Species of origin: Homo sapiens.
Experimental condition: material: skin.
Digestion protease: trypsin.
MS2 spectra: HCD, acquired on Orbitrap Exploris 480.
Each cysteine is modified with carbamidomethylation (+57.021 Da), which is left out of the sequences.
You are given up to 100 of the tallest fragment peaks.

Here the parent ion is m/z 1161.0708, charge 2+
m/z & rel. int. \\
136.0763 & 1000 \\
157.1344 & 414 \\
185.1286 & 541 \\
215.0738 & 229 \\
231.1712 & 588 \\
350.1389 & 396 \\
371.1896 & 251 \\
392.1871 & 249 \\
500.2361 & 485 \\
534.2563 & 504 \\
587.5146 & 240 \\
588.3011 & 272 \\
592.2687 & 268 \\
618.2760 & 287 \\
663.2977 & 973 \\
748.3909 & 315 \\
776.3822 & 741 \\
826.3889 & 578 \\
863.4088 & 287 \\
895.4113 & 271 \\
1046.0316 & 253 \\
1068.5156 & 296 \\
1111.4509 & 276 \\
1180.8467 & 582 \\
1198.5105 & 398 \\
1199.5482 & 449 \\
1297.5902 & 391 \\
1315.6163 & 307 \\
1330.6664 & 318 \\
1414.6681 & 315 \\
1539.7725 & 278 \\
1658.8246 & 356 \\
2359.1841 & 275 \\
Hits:
* ALYDAELSQMQTHISDTSVVL [probable, 90%]
PTMs: none
Calculated mass: 2320.1257 Da
Explained intensity: 42%
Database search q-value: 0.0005
Specificity: one end was not made by the enzyme
Identified fragments: 136.0763 (Y immonium), 157.1344 (a2), 185.1286 (b2), 231.1712 (y2), 534.2563 (b5), 663.2977 (b6), 748.3909 (a7), 776.3822 (b7), 863.4088 (b8), 1330.6664 (y12)